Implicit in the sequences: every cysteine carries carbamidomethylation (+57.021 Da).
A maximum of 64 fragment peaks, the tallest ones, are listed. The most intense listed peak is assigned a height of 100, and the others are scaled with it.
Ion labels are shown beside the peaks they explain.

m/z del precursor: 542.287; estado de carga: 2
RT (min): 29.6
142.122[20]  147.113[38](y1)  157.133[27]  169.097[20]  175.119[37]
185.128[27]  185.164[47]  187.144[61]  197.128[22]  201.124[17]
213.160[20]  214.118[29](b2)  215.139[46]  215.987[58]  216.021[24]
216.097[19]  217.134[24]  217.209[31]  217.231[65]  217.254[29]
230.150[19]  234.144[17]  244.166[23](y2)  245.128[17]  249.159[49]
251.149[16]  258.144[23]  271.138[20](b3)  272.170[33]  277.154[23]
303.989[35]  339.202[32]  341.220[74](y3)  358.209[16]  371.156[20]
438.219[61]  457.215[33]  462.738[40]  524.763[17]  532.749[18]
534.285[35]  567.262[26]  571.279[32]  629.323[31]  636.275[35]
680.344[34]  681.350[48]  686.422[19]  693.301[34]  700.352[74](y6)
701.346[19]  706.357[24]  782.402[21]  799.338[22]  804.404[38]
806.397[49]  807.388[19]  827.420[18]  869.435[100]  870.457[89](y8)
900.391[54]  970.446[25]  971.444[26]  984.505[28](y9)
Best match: VNGLTEEPPK (99%)
PTMs: none
Chemical formula: C47H78N12O17
Share of listed intensity explained: 18%
Cleavages seen: 7 of 9
From protein: GATA zinc finger domain containing 2A (GATAD2A, A0A3S5ZPD8)
Residues: 122-131
Precursor neutral mass: 1082.559 Da
Residues the ladder does not order: T5-E7

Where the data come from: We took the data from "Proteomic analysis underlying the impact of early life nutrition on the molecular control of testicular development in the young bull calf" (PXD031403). The sample was obtained from Bos taurus. Sample conditions: material: testes parenchyma. Digestion enzyme: trypsin. Acquisition: HCD on Q Exactive.